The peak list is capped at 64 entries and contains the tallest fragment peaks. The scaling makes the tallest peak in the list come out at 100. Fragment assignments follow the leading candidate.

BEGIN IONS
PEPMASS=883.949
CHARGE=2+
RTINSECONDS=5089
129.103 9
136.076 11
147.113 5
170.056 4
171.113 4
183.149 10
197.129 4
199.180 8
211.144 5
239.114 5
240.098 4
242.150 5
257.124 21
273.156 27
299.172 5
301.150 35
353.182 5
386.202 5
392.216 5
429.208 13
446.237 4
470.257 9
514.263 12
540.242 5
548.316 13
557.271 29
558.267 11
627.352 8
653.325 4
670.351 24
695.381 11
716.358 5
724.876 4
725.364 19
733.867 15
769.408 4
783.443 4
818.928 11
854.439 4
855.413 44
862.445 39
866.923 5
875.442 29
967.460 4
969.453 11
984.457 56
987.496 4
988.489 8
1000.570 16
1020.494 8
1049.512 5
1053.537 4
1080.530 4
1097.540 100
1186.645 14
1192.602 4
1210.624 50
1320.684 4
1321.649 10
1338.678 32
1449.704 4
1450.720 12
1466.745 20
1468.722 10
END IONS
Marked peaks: 147.113 = y1, 392.216 = y4, 548.316 = y5, 695.381 = y6, 855.413 = y7, 984.457 = y8, 1097.540 = y9, 1210.624 = y10, 1338.678 = y11, 1466.745 = y12, 733.867 = y12²⁺, 818.928 = y14²⁺, 301.150 = b3, 429.208 = b4, 557.271 = b5, 670.351 = b6, 783.443 = b7, 129.103 = y1-H2O, 1192.602 = y10-H2O, 1320.684 = y11-H2O, 1321.649 = y11-NH3, 1449.704 = y12-NH3, 724.876 = y12-H2O²⁺, 725.364 = y12-NH3²⁺, 170.056 = b2-H2O, 540.242 = b5-NH3, 653.325 = b6-NH3, 273.156 = a3, 875.442 = p-NH3²⁺, 171.113 = internal GI, 242.150 = internal IQ, 257.124 = internal QQ, 299.172 = internal GIQ
Best match: (carb)-SGIQQIIEC(cam)FRSGTK [firm]
Modified residues: carbamylation on the N-terminus and carbamidomethylation on C9
Calculated monoisotopic mass: 1765.8781 Da
Backbone bonds with an ion: 11 of 14
Source protein: Zinc finger protein 800 (ZNF800, Q2TB10)
Order not shown by the fragments: G2-I3, S12-T14

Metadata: Organism of origin: Homo sapiens. Experimental condition: strain: U2OS; treatment: hydroxyurea; time: 2 h; extract: His10-SUMO-2 conjugate purification (denaturing). Digestion was done with trypsin. Method used for fragmentation: HCD.